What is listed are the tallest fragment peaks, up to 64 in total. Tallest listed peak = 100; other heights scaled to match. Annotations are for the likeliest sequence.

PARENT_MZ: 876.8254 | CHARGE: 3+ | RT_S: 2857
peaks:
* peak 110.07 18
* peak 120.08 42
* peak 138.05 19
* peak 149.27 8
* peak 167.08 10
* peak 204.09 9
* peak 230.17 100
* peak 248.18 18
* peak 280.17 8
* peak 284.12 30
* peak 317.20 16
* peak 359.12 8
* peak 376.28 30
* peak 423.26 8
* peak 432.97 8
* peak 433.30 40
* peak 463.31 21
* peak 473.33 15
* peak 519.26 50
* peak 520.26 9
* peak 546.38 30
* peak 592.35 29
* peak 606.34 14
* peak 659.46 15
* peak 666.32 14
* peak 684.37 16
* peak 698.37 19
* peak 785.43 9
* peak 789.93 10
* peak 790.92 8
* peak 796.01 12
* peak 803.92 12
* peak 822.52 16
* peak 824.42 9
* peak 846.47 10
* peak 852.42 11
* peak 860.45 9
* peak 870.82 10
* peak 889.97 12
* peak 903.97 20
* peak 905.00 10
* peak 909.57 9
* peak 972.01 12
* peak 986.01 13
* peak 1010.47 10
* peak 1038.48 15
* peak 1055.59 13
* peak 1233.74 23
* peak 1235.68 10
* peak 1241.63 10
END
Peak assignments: y1 +K(+229.16) = 376.28, y2 +G = 433.30, y3 +I = 546.38, y4 +I = 659.46, y5 +Y = 822.52, y6 +S = 909.57, y9 +PNL = 1233.74, y10(2+) +K(+229.16) = 796.01, y14(2+) = 1055.59, b1 +(+229.16)-S = 317.20, b3 +SD = 519.26, b4 +F = 666.32, b5 +W = 852.42, b7 +GE = 1038.48, b8(2+) +K(+229.16) = 698.37, b10(2+) +PN = 803.92, b11(2+) +L = 860.45, b12(2+) +S = 903.97, a5 = 824.42, prec-H2O(3+) = 870.82, immonium F = 120.08, cleaved tag = 230.17
Assignment: (+229.16)-SSDFWGEK(+229.16)PNLSYIIGK(+229.16) (prob. 0.99)
Molecular formula: C114[13C]12H193N24[15N]3O33
Calculated mass: 2627.4568 Da
Matched intensity: 59%
Bond coverage: 13 of 16
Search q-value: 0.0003
Protein: Complement C3 (C3, P01024)
Protein positions: 1608-1624
Peptide ends: one end was not made by the enzyme
Residues the ladder does not order: S2-D3, G6-E7, P9-N10

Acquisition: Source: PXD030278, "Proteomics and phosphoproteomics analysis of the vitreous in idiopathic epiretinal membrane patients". This sample is of Homo sapiens origin. Experimental condition: material: vitreous humor. The sample was digested using trypsin. Instrument used: Orbitrap Exploris 480. Fragmentation used: HCD.